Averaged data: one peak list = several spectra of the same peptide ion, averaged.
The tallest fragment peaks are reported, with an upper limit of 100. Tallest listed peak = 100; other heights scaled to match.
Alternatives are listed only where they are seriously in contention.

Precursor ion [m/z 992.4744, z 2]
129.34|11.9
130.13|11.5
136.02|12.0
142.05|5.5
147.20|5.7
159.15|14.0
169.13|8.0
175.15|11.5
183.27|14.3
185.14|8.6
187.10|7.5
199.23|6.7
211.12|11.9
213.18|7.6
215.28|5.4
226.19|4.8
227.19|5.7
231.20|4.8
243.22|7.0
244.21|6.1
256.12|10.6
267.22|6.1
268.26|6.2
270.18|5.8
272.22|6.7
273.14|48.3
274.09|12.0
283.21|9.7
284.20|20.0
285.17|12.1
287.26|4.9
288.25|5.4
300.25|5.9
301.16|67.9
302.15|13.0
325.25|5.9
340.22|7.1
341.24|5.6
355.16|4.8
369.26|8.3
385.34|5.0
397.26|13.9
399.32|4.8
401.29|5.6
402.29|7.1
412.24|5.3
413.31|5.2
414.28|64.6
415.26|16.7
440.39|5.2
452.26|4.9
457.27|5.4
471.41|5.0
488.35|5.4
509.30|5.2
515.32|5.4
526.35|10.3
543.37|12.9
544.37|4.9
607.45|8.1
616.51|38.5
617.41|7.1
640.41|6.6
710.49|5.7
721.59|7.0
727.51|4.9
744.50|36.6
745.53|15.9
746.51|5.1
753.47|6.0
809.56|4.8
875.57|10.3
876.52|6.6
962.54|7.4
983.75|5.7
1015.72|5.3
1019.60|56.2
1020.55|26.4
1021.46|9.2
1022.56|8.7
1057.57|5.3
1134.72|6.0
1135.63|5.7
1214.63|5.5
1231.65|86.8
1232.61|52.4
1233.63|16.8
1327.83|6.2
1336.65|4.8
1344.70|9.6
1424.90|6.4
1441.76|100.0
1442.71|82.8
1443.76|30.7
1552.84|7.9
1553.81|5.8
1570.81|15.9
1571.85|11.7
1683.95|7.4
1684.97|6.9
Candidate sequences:
1. NWLEPLPDGSMPNMNIR [99%]
PTMs: none; Chemical formula: C86H134N24O26S2; Share of listed intensity explained: 68%; Residues whose order the peaks leave open: N1-W2, P12-M14
Assigned peaks: 159.15 = imm. W | 175.15 = y1 | 270.18 = y2-H2O | 273.14 = a2 | 283.21 = b2-H2O | 284.20 = b2-NH3 | 288.25 = y2 | 301.16 = b2 | 385.34 = y3-NH3 | 397.26 = b3-NH3 | 402.29 = y3 | 414.28 = b3 | 415.26 = b3 iso1 | 526.35 = b4-NH3 | 543.37 = b4 | 544.37 = b4 iso1 | 607.45 = y11-H2O²⁺ | 616.51 = y11²⁺ | 640.41 = b5 | 721.59 = y13²⁺ | 727.51 = y6-NH3 | 744.50 = y6 | 745.53 = y6 iso1 | 753.47 = b6 | 875.57 = y7 | 876.52 = y7 iso1 | 962.54 = y8 | 1019.60 = y9 | 1020.55 = y9 iso1 | 1134.72 = y10 | 1214.63 = y11-NH3 | 1231.65 = y11 | 1232.61 = y11 iso1 | 1344.70 = y12 | 1441.76 = y13 | 1442.71 = y13 iso1 | 1552.84 = y14-H2O | 1570.81 = y14 | 1571.85 = y14 iso1 | 1683.95 = y15 | 1684.97 = y15 iso1

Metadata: organism=Zea mays. Tandem mass spectra were obtained by HCD. MS2 resolution: low (0.5 m/z tolerance).